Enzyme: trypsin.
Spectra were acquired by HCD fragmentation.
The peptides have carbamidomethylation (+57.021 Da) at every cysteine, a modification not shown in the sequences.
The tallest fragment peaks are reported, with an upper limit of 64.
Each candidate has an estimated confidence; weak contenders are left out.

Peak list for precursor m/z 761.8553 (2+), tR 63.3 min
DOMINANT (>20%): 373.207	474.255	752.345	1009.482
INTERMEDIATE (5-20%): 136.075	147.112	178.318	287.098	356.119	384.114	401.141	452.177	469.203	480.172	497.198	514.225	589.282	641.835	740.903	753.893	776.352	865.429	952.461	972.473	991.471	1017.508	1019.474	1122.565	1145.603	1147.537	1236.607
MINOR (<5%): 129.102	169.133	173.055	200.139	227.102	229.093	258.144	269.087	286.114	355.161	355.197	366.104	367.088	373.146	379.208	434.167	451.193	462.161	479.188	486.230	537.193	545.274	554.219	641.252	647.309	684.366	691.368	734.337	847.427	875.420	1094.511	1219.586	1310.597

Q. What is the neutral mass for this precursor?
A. Using (m/z − 1.00728) × 2, the mass is 1521.696 Da.

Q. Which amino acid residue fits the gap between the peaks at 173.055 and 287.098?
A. The interval measures 114.043 and matches asparagine (N), residue mass 114.043.

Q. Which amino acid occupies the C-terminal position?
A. Lysine, symbol K.

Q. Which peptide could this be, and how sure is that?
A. DGNNLGSLYDTPEK
P(correct): 99%

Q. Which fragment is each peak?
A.
y9+: 1009.482
y3+: 373.207
y6+: 752.345
y4+: 474.255
y10+: 1122.565
y8+: 952.461
b4+: 401.141
b5+: 514.225
y7+: 865.429
b4-NH3+: 384.114
y5+: 589.282
y9-H2O+: 991.471
b3+: 287.098
b5-NH3+: 497.198
imm(Y): 136.075
y11+: 1236.607
y1+: 147.112
b3-H2O+: 269.087
internal-PE: 227.102
b2+: 173.055
a5+: 486.230
y1-H2O+: 129.102
internal-NN: 229.093
b7-NH3+: 641.252
b6-NH3+: 554.219
y3-H2O+: 355.197
internal-GNN: 286.114
y2-H2O+: 258.144
y6-H2O+: 734.337
a4+: 373.146
y11-NH3+: 1219.586